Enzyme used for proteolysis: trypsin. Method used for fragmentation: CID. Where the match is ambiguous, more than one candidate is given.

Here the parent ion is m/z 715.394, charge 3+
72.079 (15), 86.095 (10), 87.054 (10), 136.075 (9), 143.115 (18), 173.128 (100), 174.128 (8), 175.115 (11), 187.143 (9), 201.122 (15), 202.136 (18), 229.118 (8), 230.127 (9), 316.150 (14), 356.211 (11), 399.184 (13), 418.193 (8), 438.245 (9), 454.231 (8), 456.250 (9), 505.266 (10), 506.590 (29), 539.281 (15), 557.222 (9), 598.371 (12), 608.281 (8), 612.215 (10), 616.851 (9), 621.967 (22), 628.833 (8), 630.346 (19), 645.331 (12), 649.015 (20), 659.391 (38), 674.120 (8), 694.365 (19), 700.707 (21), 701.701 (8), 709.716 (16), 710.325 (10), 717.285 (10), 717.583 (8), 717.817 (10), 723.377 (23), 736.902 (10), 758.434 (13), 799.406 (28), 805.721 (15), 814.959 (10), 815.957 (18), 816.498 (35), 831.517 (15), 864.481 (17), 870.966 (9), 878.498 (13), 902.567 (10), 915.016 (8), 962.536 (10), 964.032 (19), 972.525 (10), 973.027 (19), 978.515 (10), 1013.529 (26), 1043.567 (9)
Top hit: no peptide assigned
Precursor neutral mass: 2143.160 Da